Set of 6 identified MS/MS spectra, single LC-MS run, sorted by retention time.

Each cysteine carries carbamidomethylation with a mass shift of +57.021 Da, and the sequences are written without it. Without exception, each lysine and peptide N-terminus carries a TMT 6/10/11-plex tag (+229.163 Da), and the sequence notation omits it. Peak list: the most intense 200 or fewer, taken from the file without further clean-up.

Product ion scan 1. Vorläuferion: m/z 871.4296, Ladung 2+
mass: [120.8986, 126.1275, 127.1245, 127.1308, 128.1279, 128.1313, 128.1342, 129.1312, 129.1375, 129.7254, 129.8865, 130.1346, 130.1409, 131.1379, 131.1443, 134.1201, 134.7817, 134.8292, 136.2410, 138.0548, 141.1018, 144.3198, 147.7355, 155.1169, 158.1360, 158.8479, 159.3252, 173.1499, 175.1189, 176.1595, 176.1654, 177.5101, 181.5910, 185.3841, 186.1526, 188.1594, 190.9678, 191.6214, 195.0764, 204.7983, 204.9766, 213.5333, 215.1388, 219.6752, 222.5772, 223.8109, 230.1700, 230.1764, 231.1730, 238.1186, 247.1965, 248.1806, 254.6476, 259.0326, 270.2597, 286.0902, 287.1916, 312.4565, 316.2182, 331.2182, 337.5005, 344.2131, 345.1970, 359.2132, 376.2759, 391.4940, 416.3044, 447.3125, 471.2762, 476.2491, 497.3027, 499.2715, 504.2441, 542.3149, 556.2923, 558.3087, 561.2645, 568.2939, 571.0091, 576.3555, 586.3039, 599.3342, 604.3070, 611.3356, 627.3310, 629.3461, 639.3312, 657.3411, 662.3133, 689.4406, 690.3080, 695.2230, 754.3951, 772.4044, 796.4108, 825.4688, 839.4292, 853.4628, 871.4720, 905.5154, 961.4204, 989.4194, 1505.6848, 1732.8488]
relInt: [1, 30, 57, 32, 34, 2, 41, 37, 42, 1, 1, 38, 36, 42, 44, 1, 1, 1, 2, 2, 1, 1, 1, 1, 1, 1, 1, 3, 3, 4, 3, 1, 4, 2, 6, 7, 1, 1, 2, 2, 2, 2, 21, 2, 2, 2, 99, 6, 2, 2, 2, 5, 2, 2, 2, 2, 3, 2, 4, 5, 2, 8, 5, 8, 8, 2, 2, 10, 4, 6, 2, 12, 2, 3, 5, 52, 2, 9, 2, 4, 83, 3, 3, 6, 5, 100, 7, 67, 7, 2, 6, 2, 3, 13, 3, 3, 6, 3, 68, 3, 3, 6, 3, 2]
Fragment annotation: 376.28 [y1] | 447.31 [y2] | 576.36 [y3] | 689.44 [y4] | 905.52 [y6] | 344.21 [b1] | 504.24 [b2] | 561.26 [b3] | 690.31 [b4] | 989.42 [b7-CH4SO] | 316.22 [a1] | 476.25 [a2] | 662.31 [a4] | 839.43 [precursor-CH4SO^2] | 230.17 [cleaved tag] | 126.13 [reporter ion] | 127.12 [reporter ion] | 127.13 [reporter ion] | 128.13 [reporter ion] | 128.13 [reporter ion] | 128.13 [reporter ion] | 129.13 [reporter ion] | 129.14 [reporter ion] | 130.13 [reporter ion] | 130.14 [reporter ion] | 131.14 [reporter ion] | 131.14 [reporter ion] | 231.17 [cleaved tag iso1]
Match: NCGEM(+15.99)SEIEAK, 90%

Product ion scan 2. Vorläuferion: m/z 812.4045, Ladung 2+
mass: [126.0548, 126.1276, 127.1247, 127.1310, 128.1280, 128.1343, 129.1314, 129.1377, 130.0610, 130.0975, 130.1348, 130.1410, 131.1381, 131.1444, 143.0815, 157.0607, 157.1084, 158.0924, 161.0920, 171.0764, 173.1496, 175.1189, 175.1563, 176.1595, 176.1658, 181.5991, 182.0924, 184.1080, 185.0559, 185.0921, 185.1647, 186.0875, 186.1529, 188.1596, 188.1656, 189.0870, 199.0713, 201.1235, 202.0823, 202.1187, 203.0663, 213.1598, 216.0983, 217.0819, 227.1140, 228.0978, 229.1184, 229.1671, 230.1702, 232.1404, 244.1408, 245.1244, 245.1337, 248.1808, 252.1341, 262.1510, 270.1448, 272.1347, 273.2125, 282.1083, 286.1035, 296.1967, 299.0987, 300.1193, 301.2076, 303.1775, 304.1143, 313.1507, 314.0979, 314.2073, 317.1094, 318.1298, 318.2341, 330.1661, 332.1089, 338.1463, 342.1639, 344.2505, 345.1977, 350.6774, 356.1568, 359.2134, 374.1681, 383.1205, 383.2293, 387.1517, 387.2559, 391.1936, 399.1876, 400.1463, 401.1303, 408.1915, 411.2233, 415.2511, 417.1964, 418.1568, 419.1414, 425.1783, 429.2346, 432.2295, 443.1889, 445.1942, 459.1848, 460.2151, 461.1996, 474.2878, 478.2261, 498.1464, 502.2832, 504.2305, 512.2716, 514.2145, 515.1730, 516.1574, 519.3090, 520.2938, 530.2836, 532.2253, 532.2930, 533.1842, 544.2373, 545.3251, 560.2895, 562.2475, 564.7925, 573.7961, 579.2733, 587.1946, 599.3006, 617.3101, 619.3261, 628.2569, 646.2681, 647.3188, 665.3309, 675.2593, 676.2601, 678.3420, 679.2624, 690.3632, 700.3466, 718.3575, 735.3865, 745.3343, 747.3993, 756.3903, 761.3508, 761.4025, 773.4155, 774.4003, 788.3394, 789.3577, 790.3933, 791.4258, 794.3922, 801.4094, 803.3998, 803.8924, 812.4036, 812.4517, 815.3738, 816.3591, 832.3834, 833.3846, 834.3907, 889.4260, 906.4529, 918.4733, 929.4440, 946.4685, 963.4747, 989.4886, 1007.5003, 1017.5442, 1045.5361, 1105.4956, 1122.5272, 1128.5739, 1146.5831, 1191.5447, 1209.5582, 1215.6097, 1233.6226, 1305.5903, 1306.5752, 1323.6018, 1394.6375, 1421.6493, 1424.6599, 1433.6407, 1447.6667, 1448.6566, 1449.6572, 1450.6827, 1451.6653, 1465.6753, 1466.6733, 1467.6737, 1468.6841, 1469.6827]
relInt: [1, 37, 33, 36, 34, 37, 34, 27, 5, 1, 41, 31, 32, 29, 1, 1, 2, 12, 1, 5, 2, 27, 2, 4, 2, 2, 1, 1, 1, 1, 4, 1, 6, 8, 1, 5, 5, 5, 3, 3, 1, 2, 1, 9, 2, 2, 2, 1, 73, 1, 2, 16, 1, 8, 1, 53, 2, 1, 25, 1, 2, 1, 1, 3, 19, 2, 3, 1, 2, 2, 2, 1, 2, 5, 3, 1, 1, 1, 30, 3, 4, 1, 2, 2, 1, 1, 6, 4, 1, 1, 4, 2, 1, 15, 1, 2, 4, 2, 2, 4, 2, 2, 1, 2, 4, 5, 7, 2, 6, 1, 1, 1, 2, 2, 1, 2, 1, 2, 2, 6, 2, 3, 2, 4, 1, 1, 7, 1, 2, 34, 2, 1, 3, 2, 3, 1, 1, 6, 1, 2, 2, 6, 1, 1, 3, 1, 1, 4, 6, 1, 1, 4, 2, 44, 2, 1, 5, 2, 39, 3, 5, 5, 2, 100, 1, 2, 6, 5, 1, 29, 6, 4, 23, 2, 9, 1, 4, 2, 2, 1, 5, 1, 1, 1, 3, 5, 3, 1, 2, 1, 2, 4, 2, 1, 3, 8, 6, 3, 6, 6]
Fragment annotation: 175.12 [y1] | 262.15 [y2] | 391.19 [y3] | 478.23 [y4] | 579.27 [y5] | 678.34 [y6] | 791.43 [y7] | 906.45 [y8] | 1007.50 [y9] | 1122.53 [y10] | 1209.56 [y11] | 1323.60 [y12] | 301.21 [b1] | 415.25 [b2] | 502.28 [b3] | 617.31 [b4] | 718.36 [b5] | 833.38 [b6] | 946.47 [b7] | 1045.54 [b8] | 1146.58 [b9] | 1233.62 [b10] | 157.11 [y1-H2O] | 158.09 [y1-NH3] | 244.14 [y2-H2O] | 245.12 [y2-NH3] | 374.17 [y3-NH3] | 460.22 [y4-H2O] | 461.20 [y4-NH3] | 562.25 [y5-NH3] | 773.42 [y7-H2O] | 774.40 [y7-NH3] | 889.43 [y8-NH3] | 989.49 [y9-H2O] | 1105.50 [y10-NH3] | 1191.54 [y11-H2O] | 1305.59 [y12-H2O] | 1306.58 [y12-NH3] | 599.30 [b4-H2O] | 700.35 [b5-H2O] | 815.37 [b6-H2O] | 816.36 [b6-NH3] | 929.44 [b7-NH3] | 1128.57 [b9-H2O] | 1215.61 [b10-H2O] | 273.21 [a1] | 387.26 [a2] | 474.29 [a3] | 690.36 [a5] | 918.47 [a7] | 1017.54 [a8] | 803.40 [precursor-H2O^2] | 812.40 [precursor^2] | 161.09 [int TS-CO] | 171.08 [int TS-H2O] | 185.06 [int SD-H2O] | 185.16 [int LV-CO] | 189.09 [int TS] | 199.07 [int DT-H2O] | 201.12 [int VT] | 202.08 [int NS] | 203.07 [int SD] | 213.16 [int LV] | 217.08 [int DT] | 229.12 [int DL] | 286.10 [int SDT-H2O] | 296.20 [int LVT-H2O] | 299.10 [int NSD-H2O] | 300.12 [int TSE-H2O] | 304.11 [int SDT] | 314.10 [int DTD-H2O] | 314.21 [int LVT] | 317.11 [int NSD] | 318.13 [int TSE] | 330.17 [int TDL] | 332.11 [int DTD] | 417.20 [int VTSE] | 418.16 [int NSDT] | 419.14 [int SDTD] | 429.23 [int TDLV] | 445.19 [int DTDL] | 230.17 [cleaved tag] | 126.13 [reporter ion] | 127.12 [reporter ion] | 127.13 [reporter ion] | 128.13 [reporter ion] | 128.13 [reporter ion] | 129.13 [reporter ion] | 129.14 [reporter ion] | 130.13 [reporter ion] | 130.14 [reporter ion] | 131.14 [reporter ion] | 131.14 [reporter ion] | 834.39 [b6 iso1]
Match: ANSDTDLVTSESR, 99%

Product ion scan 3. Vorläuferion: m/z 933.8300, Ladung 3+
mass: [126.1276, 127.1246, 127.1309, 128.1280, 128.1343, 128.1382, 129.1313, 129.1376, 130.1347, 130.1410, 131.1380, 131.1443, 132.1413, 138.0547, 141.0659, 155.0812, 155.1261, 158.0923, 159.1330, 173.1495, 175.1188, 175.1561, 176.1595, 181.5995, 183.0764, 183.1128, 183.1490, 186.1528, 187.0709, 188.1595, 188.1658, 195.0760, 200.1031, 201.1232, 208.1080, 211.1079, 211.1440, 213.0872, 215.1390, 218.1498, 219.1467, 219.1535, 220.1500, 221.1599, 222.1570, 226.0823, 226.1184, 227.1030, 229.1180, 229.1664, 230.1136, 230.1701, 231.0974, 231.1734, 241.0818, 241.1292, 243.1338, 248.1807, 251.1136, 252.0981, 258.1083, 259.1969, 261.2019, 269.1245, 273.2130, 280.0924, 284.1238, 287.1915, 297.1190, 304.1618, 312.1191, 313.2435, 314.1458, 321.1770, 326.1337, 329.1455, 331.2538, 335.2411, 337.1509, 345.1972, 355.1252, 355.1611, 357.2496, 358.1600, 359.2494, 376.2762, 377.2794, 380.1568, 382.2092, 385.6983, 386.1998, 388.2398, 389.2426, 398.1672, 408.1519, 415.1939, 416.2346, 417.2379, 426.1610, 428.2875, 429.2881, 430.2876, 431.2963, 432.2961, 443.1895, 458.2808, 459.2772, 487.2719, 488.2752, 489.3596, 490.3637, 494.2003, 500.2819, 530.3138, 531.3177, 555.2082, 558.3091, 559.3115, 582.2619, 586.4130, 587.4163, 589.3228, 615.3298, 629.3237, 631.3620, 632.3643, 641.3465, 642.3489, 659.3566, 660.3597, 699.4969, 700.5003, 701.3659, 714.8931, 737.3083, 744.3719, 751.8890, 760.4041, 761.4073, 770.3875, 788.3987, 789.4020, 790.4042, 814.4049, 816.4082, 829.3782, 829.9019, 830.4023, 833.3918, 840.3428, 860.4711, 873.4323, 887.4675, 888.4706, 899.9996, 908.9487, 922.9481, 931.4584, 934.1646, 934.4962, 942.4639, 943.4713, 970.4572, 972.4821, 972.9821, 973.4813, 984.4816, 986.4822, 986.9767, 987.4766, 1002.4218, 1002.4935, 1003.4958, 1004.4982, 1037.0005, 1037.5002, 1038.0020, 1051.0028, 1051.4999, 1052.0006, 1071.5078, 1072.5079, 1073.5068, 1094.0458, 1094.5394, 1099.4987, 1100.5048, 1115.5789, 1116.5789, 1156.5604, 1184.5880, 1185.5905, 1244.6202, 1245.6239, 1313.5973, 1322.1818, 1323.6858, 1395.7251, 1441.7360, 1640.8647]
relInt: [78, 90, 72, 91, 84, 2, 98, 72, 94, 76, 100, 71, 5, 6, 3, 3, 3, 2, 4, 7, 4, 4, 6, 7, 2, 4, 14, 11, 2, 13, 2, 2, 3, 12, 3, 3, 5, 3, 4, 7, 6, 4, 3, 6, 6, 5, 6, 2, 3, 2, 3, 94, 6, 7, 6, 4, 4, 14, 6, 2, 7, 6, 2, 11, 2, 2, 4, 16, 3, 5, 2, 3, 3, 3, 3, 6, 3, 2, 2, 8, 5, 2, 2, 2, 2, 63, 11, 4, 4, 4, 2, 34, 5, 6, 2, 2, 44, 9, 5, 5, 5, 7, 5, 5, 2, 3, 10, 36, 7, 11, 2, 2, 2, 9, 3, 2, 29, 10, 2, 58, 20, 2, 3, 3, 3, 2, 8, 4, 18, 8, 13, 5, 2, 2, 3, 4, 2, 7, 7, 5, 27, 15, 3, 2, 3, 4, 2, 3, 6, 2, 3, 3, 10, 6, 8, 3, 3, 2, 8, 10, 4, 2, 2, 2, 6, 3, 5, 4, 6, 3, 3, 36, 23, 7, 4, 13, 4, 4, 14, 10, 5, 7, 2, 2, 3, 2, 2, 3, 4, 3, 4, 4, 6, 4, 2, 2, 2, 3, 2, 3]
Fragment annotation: 376.28 [y1] | 489.36 [y2] | 586.41 [y3] | 699.50 [y4] | 287.19 [b1] | 416.23 [b2] | 487.27 [b3] | 558.31 [b4] | 659.36 [b5] | 788.40 [b6] | 887.47 [b7] | 1002.49 [b8] | 1115.58 [b9] | 1244.62 [b10] | 829.90 [b13^2] | 986.48 [b16^2] | 1051.00 [b17^2] | 359.25 [y1-NH3] | 641.35 [b5-H2O] | 770.39 [b6-H2O] | 984.48 [b8-H2O] | 259.20 [a1] | 388.24 [a2] | 459.28 [a3] | 530.31 [a4] | 631.36 [a5] | 760.40 [a6] | 183.15 [int LP-CO] | 200.10 [int AQ] | 201.12 [int EV-CO] | 211.11 [int EV-H2O] | 211.14 [int LP] | 213.09 [int TE-H2O] | 215.14 [int LE-CO] | 229.12 [int EV] | 230.11 [int QE-CO] | 231.10 [int TE] | 243.13 [int LE] | 258.11 [int QE] | 314.15 [int NAQ] | 329.15 [int AQE] | 358.16 [int DLE] | 415.19 [int ERE] | 443.19 [int ENAQ] | 230.17 [cleaved tag] | 126.13 [reporter ion] | 127.12 [reporter ion] | 127.13 [reporter ion] | 128.13 [reporter ion] | 128.13 [reporter ion] | 128.14 [reporter ion] | 129.13 [reporter ion] | 129.14 [reporter ion] | 130.13 [reporter ion] | 130.14 [reporter ion] | 131.14 [reporter ion] | 131.14 [reporter ion] | 132.14 [reporter ion iso1] | 231.17 [cleaved tag iso1] | 377.28 [y1 iso1] | 389.24 [a2 iso1] | 417.24 [b2 iso1] | 488.28 [b3 iso1] | 490.36 [y2 iso1] | 531.32 [a4 iso1] | 559.31 [b4 iso1] | 587.42 [y3 iso1] | 632.36 [a5 iso1] | 642.35 [b5-H2O iso1] | 660.36 [b5 iso1] | 700.50 [y4 iso1] | 761.41 [a6 iso1] | 789.40 [b6 iso1] | 790.40 [b6 iso2] | 830.40 [b13^2 iso1] | 888.47 [b7 iso1] | 986.98 [b16^2 iso1] | 987.48 [b16^2 iso2] | 1003.50 [b8 iso1] | 1004.50 [b8 iso2] | 1116.58 [b9 iso1] | 1245.62 [b10 iso1]
Match: GEAATEVDLEREENAQELPIK, 99%

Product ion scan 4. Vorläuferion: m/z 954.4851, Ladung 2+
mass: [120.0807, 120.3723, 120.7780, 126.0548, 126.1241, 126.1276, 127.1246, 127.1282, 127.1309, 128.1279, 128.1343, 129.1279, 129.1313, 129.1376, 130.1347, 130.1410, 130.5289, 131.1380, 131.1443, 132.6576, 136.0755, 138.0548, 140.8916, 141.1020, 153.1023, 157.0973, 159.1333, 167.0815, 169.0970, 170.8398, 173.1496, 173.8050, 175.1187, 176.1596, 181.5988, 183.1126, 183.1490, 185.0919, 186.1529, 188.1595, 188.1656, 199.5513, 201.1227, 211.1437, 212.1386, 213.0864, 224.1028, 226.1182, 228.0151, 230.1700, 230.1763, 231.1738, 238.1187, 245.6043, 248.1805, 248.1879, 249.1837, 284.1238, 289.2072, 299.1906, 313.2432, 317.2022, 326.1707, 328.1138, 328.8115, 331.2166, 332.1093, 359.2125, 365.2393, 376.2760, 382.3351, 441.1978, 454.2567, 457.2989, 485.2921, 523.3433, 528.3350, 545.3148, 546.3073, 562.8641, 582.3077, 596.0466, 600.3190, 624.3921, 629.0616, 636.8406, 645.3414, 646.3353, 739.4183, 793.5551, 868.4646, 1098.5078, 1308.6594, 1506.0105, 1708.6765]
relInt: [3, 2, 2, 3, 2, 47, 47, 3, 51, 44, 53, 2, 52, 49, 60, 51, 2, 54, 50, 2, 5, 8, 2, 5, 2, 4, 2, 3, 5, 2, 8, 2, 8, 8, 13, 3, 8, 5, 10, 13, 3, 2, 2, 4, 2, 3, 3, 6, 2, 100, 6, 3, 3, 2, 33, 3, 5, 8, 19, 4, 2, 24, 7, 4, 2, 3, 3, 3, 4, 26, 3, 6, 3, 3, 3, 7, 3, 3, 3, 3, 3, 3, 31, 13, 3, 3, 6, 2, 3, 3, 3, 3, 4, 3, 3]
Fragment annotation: 376.28 [y1] | 523.34 [y2] | 624.39 [y3] | 739.42 [y4] | 868.46 [y5] | 1098.51 [y7] | 1308.66 [y9] | 317.20 [b1] | 485.29 [b3] | 600.32 [b4] | 582.31 [b4-H2O] | 289.21 [a1] | 457.30 [a3] | 284.12 [int PAD] | 326.17 [int DPL] | 441.20 [int DPLD] | 120.08 [Imm-F] | 230.17 [cleaved tag] | 126.12 [reporter ion] | 126.13 [reporter ion] | 127.12 [reporter ion] | 127.13 [reporter ion] | 127.13 [reporter ion] | 128.13 [reporter ion] | 128.13 [reporter ion] | 129.13 [reporter ion] | 129.13 [reporter ion] | 129.14 [reporter ion] | 130.13 [reporter ion] | 130.14 [reporter ion] | 131.14 [reporter ion] | 131.14 [reporter ion] | 231.17 [cleaved tag iso1]
Match: SPADPLDDEDTFK, 99%

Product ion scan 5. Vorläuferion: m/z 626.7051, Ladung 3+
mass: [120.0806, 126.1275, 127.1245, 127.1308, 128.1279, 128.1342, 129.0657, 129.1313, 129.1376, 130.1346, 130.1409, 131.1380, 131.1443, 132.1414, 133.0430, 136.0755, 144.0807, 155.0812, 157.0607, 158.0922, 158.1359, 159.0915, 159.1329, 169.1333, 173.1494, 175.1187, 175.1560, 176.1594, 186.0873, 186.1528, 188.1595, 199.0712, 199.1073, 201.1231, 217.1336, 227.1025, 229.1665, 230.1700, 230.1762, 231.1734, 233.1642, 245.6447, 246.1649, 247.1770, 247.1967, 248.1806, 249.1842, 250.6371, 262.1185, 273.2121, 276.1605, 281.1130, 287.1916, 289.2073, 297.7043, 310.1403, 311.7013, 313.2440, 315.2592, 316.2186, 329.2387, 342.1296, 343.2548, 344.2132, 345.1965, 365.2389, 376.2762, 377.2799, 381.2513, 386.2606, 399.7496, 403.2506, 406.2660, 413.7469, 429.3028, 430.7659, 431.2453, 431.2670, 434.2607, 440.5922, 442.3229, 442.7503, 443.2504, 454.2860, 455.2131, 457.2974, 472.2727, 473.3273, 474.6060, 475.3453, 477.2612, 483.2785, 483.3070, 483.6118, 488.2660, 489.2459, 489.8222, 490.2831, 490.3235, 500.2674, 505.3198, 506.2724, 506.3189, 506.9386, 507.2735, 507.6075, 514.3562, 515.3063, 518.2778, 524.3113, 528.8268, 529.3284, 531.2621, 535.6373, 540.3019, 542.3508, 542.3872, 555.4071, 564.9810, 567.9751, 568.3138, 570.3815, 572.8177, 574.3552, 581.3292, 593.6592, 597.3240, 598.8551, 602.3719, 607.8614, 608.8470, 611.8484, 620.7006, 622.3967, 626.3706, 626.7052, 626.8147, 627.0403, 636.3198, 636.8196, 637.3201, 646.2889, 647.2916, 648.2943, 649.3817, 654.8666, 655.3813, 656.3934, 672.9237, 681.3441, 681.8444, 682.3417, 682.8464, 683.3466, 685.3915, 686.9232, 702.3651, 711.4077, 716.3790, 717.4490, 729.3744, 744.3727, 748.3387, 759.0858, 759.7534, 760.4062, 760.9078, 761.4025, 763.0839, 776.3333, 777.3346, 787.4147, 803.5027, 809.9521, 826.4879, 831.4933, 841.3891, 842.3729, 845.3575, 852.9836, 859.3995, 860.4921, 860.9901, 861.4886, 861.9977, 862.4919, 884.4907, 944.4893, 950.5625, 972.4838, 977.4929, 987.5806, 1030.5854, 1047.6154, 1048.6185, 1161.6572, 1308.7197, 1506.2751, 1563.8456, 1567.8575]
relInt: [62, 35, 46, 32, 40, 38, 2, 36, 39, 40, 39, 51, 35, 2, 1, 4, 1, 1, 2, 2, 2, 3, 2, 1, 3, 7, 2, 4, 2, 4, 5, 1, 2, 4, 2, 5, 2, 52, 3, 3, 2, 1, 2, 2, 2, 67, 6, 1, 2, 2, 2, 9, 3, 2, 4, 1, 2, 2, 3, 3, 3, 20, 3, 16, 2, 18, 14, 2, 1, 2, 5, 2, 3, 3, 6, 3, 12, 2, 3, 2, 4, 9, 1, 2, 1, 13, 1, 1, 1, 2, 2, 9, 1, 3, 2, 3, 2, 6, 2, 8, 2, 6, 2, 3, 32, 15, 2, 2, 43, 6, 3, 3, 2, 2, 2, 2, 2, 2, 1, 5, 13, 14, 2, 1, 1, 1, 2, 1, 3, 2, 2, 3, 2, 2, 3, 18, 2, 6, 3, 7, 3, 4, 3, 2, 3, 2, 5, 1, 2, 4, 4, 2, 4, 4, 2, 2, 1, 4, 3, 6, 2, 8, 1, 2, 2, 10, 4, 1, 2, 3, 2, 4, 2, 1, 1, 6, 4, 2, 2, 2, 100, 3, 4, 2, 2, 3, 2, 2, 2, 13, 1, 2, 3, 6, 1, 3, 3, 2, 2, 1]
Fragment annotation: 175.12 [y1] | 506.27 [y4] | 950.56 [y6] | 1047.62 [y7] | 524.31 [y7^2] | 1161.66 [y8] | 581.33 [y8^2] | 1308.72 [y9] | 654.87 [y9^2] | 711.41 [y10^2] | 474.61 [y10^3] | 344.21 [b1] | 457.30 [b2] | 570.38 [b3] | 717.45 [b4] | 831.49 [b5] | 686.92 [b8^2] | 158.09 [y1-NH3] | 488.27 [y4-H2O] | 489.25 [y4-NH3] | 1030.59 [y7-NH3] | 515.31 [y7-H2O^2] | 572.82 [y8-NH3^2] | 316.22 [a1] | 429.30 [a2] | 542.39 [a3] | 803.50 [a5] | 620.70 [precursor-H2O^3] | 626.71 [precursor^3] | 542.35 [int PSK] | 656.39 [int NPSK] | 120.08 [Imm-F] | 230.17 [cleaved tag] | 126.13 [reporter ion] | 127.12 [reporter ion] | 127.13 [reporter ion] | 128.13 [reporter ion] | 128.13 [reporter ion] | 129.13 [reporter ion] | 129.14 [reporter ion] | 130.13 [reporter ion] | 130.14 [reporter ion] | 131.14 [reporter ion] | 131.14 [reporter ion] | 132.14 [reporter ion iso1] | 231.17 [cleaved tag iso1] | 627.04 [precursor^3 iso1] | 1048.62 [y7 iso1]
Match: NLLFNPSKPFSR, 99%

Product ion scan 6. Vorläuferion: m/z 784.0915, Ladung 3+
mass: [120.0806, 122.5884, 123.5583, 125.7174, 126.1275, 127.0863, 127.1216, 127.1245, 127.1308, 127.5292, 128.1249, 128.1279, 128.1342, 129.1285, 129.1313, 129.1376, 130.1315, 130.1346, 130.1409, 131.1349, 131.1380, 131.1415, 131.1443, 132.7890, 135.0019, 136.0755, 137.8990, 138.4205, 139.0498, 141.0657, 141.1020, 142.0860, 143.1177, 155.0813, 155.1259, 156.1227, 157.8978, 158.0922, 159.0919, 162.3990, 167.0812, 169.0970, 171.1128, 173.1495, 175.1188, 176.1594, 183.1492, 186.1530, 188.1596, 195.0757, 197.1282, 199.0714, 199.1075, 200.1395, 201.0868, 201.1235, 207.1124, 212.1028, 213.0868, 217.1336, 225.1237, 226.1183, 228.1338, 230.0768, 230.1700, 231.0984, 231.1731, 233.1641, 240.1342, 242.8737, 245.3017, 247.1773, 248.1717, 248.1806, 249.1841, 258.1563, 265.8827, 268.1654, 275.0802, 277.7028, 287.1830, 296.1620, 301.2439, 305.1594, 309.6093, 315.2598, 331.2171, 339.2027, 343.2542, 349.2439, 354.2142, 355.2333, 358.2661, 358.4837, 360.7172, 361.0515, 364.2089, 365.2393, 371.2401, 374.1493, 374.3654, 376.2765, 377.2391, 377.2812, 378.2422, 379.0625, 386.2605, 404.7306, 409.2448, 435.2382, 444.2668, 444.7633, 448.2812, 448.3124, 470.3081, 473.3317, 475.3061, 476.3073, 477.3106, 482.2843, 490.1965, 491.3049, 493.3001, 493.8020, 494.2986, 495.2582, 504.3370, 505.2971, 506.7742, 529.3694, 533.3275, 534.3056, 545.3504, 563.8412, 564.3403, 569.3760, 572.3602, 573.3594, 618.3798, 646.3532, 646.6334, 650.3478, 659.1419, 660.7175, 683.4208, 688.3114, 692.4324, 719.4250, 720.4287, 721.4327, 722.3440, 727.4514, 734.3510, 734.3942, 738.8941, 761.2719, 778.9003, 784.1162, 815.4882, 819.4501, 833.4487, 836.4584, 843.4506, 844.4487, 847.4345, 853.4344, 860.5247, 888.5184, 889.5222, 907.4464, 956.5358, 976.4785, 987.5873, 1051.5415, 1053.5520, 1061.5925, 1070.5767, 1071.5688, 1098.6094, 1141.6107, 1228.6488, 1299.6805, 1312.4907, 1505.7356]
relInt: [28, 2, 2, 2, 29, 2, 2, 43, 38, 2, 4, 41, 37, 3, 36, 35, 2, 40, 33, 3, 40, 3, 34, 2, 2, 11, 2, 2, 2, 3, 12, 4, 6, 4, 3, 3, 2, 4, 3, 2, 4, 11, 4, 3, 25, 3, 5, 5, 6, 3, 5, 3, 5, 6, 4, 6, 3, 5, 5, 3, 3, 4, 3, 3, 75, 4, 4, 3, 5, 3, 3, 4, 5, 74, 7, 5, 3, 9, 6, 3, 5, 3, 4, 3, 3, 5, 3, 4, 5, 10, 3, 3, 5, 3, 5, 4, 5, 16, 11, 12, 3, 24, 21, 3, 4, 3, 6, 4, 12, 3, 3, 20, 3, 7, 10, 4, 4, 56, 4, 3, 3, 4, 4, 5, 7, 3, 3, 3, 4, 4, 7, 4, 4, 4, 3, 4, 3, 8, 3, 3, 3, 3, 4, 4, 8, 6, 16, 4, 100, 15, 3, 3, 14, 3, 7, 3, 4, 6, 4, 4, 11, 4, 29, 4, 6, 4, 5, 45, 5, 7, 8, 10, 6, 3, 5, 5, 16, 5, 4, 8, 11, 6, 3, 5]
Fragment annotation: 175.12 [y1] | 435.24 [y3] | 534.31 [y4] | 907.45 [y7] | 377.24 [b1] | 476.31 [b2] | 573.36 [b3] | 720.43 [b4] | 888.52 [b6] | 987.59 [b7] | 158.09 [y1-NH3] | 258.16 [y2-CH4SO] | 371.24 [y3-CH4SO] | 470.31 [y4-CH4SO] | 569.38 [y5-CH4SO] | 683.42 [y6-CH4SO] | 843.45 [y7-CH4SO] | 956.54 [y8-CH4SO] | 1070.58 [y9-CH4SO] | 1141.61 [y10-CH4SO] | 1228.65 [y11-CH4SO] | 1299.68 [y12-CH4SO] | 349.24 [a1] | 448.31 [a2] | 692.43 [a4] | 860.52 [a6] | 268.17 [int PAV] | 339.20 [int PAVA] | 374.15 [int CNV] | 120.08 [Imm-F] | 230.17 [cleaved tag] | 126.13 [reporter ion] | 127.12 [reporter ion] | 127.12 [reporter ion] | 127.13 [reporter ion] | 128.12 [reporter ion] | 128.13 [reporter ion] | 128.13 [reporter ion] | 129.13 [reporter ion] | 129.13 [reporter ion] | 129.14 [reporter ion] | 130.13 [reporter ion] | 130.13 [reporter ion] | 130.14 [reporter ion] | 131.13 [reporter ion] | 131.14 [reporter ion] | 131.14 [reporter ion] | 131.14 [reporter ion] | 231.17 [cleaved tag iso1] | 378.24 [b1 iso1] | 477.31 [b2 iso1] | 721.43 [b4 iso1] | 844.45 [y7-CH4SO iso1] | 889.52 [b6 iso1]
Match: FVPFPAVASANICNVVLM(+15.99)R, 99%

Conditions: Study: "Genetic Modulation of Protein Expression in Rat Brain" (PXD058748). This one is from Rattus norvegicus. Recorded for this sample: material: whole brain. Digested with trypsin. Mass spectrometer Orbitrap Fusion, fragmentation HCD.